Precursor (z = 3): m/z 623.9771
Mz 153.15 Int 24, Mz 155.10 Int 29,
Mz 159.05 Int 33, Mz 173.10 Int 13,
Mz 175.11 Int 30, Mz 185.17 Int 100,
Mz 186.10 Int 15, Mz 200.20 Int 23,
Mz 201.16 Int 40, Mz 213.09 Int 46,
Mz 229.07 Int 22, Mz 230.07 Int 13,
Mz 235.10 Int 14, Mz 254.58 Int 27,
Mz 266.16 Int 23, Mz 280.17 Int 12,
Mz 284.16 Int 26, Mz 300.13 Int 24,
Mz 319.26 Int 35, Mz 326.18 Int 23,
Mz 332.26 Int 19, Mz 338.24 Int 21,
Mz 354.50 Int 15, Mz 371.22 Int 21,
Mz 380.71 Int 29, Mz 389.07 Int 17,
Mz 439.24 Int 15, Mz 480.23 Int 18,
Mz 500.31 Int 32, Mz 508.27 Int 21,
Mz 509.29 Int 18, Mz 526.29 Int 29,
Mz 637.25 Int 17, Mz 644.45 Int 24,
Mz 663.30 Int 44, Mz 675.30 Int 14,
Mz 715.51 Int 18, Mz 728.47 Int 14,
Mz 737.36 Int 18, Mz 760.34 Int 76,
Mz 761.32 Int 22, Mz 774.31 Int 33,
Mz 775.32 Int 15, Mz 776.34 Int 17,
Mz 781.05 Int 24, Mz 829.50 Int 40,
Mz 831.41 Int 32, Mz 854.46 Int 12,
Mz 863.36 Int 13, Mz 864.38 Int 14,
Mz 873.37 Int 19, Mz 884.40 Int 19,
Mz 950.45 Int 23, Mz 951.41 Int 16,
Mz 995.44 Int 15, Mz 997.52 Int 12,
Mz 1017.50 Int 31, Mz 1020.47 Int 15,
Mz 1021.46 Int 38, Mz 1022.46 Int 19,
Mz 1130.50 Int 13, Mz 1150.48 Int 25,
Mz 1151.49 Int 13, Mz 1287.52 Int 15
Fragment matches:
* 155.10 = y1 +K(+8.01)
* 284.16 = y2 +E
* 500.31 = y4 +SE
* 663.30 = y5 +Y
* 332.26 = y5++
* 776.34 = y6 +L
* 863.36 = y7 +S
* 950.45 = y8 +S
* 1021.46 = y9 +A
* 1150.48 = y10 +E
* 1287.52 = y11 +H
* 644.45 = y11++
* 715.51 = y13++ +AA
* 781.05 = y14++ +M
* 829.50 = y15++ +P
* 213.09 = b2 +LV
* 266.16 = y2-H2O
* 831.41 = b8-H2O
* 185.17 = a2
* 951.41 = y8 iso1
* 1022.46 = y9 iso1
* 1151.49 = y10 iso1
Peptide call: LVPMAAHEASSLYSEEK(+8.01) 0.99
Modifications: a heavy SILAC label on K17; Precursor mass error: +1.3 ppm; Cleavages seen: 13 of 16; Order not shown by the fragments: L1-V2, S14-E15

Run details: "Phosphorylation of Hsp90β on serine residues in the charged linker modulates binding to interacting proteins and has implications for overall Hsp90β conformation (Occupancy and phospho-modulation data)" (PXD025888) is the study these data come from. Sample source (organism): Homo sapiens. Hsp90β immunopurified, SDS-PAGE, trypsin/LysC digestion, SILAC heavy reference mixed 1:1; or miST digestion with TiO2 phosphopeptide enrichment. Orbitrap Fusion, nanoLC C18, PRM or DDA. Instrument = Orbitrap Fusion. Fragments were measured at unit resolution, so match them within 0.5 m/z.